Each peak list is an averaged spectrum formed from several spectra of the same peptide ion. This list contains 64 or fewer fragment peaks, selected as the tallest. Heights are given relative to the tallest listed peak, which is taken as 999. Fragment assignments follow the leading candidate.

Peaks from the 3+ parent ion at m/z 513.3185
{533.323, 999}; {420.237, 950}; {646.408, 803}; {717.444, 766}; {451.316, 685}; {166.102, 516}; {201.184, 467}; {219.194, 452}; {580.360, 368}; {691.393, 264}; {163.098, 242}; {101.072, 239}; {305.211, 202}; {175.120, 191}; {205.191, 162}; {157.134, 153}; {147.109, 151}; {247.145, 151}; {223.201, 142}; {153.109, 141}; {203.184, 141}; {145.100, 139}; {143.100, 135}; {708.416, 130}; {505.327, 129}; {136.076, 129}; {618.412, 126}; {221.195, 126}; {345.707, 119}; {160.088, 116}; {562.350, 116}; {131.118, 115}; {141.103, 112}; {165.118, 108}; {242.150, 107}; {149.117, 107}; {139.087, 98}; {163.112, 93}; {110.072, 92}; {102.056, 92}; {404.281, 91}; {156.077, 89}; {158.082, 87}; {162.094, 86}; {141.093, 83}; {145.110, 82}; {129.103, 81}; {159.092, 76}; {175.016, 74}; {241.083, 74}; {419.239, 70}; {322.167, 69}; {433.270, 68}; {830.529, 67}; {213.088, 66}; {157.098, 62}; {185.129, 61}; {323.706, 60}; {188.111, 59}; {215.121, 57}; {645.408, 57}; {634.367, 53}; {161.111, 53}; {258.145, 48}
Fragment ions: 451.316 (y1), 580.360 (y2), 708.416 (y3), 420.237 (b1), 533.323 (b2), 646.408 (b3), 717.444 (b4), 830.529 (b5), 562.350 (y2-H2O), 691.393 (y3-NH3), 345.707 (y3-H2O^2), 505.327 (a2), 618.412 (a3), 157.134 (LA-CO internal), 185.129 (LA internal), 242.150 (LQ internal), 101.072 (Imm-Q), 102.056 (Imm-E), 305.211 (whole tag)
Shortlist:
#1 (itraq8)-DLLALQEK(itraq8) (confidence 0.99)
PTMs: an iTRAQ 8-plex tag on the N-terminus and an iTRAQ 8-plex tag on K8
Chemical formula: C55[13C]14H120N16[15N]2O20
Intensity explained: 53%
Backbone bonds with an ion: 7 of 7
From protein: Chromosomal replication initiator protein DnaA (dnaA, P03004)
Position in protein: 365-372

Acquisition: The sample is from Escherichia coli. Fragmented by HCD.